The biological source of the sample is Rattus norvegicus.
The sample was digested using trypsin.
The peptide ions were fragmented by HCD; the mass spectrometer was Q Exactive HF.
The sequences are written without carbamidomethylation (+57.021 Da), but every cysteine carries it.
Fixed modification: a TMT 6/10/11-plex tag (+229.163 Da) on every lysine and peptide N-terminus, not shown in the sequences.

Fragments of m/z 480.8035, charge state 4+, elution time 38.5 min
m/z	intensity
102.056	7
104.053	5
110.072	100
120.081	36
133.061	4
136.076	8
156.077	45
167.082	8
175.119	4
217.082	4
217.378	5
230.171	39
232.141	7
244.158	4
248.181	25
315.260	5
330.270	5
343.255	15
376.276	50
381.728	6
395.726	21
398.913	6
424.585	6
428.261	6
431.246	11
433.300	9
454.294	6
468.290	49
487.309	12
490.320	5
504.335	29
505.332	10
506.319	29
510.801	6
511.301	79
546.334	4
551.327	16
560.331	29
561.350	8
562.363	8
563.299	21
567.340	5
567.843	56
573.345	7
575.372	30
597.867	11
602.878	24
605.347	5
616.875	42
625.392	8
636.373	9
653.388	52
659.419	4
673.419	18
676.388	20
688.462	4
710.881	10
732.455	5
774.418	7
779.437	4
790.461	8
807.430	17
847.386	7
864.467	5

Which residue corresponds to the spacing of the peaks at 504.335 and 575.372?
The separation is 71.037, consistent with alanine (A) at residue mass 71.037.

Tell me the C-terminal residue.
Lysine, K.

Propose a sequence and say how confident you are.
SNFKPSLLAQK
Chance of being right: 0.99

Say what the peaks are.
120.08 immonium F | 230.17 cleaved tag | 244.16 y2-NH3^2+ | 376.28 y1 | 431.25 b2 | 468.29 b4^2+ | 487.31 y2-NH3 | 504.34 y2 | 551.33 b6-H2O^2+ | 560.33 b6^2+ | 575.37 y3 | 616.88 b7^2+ | 673.42 b8^2+ | 688.46 y4

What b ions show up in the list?
b2, b4, b6, b7 and b8.